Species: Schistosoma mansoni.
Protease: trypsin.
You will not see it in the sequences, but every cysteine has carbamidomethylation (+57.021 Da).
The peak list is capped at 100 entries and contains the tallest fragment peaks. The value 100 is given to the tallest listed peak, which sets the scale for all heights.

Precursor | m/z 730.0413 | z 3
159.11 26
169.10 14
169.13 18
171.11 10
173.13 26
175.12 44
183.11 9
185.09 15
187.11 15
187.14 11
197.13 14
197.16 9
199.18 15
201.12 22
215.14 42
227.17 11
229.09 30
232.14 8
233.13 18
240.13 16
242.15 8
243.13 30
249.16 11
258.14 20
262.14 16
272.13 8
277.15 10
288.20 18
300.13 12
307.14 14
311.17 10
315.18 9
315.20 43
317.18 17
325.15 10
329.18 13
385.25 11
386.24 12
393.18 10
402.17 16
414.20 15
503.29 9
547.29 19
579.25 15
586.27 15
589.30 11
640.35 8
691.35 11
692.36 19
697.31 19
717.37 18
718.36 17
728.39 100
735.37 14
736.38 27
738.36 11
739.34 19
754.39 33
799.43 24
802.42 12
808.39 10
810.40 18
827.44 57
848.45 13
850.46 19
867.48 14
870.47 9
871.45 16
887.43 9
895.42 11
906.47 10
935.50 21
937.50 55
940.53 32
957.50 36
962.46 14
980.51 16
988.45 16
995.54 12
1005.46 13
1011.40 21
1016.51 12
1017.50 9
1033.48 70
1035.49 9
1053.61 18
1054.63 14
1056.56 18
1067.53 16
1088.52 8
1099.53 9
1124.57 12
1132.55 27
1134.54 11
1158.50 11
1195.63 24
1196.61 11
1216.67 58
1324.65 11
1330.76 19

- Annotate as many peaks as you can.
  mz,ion
201.12,y2-NH3
240.13,internal AAP
258.14,internal VSA
311.17,internal AAPA
315.20,y3
329.18,internal VSAA
386.24,y4
414.20,internal PSSAA
547.29,b5
586.27,internal PSACAV
728.39,y8
799.43,y9
802.42,b8
870.47,y10
957.50,y11
962.46,b9
1033.48,b10
1056.56,y12
1132.55,b11

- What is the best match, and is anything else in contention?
  KLSSMPSACAVVSAAPSSAAPAK
Est. probability: 0.99
Looks chimeric with: GGNAFNCGTWMDK, charge 2, m/z 729.30; its peaks: b3 229.09, y2 262.14, b4 300.13, y3 393.18, y4 579.25, y8 1011.40